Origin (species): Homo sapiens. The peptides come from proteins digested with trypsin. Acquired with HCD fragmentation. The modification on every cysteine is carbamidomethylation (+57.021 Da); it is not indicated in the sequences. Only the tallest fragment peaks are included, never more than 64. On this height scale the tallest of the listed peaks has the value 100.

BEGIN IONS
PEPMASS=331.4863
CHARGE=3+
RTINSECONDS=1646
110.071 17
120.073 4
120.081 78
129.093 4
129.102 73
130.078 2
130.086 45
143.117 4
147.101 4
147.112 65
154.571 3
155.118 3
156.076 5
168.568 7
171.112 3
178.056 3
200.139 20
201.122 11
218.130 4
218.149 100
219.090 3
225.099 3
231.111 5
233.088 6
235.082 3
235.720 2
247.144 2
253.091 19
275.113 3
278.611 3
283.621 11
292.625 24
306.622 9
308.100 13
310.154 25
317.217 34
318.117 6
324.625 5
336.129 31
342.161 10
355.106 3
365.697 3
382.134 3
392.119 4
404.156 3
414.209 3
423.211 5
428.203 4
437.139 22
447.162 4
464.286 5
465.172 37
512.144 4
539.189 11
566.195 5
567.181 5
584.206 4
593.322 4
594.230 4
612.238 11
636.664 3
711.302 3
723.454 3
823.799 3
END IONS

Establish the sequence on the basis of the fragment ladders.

The precursor appears at m/z 331.4863 with charge 3+; its neutral mass is 991.437 Da.

The y series goes from the C-terminus, and its starting value is water plus a proton (19.018):
y1 147.112: +128.094 = K
y2 218.149: +71.037 = A
y3 317.217: +99.068 = V
y4 464.286: +147.069 = F
y5 593.322: +129.036 = E
Between the last y ion and the whole peptide (MH+): 399.12 = a gap, not read here

Putting the steps together: (399.12 Da)EFVAK. This is not a full sequence.

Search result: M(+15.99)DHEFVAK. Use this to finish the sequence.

M(+15.99)DH accounts for the 399.12 gap (calc. 399.121).
Peptide mass: 991.443 Da (calculated).

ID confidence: 0.99
Peak identities: 110.071 (immonium H), 120.081 (immonium F), 129.102 (y(1)-H2O), 130.086 (y(1)-NH3), 143.117 (int VA-CO), 147.112 (y(1)), 171.112 (int VA), 200.139 (y(2)-H2O), 201.122 (y(2)-NH3), 218.149 (y(2)), 225.099 (int DH-CO), 247.144 (int FV), 253.091 (int DH), 310.154 (p-CH4SO 3+), 317.217 (y(3)), 336.129 (b(3)-CH4SO), 365.697 (y(6) 2+), 382.134 (int DHE), 414.209 (y(7)-H2O 2+), 423.211 (y(7) 2+), 464.286 (y(4)), 465.172 (b(4)-CH4SO), 593.322 (y(5)), 612.238 (b(5)-CH4SO)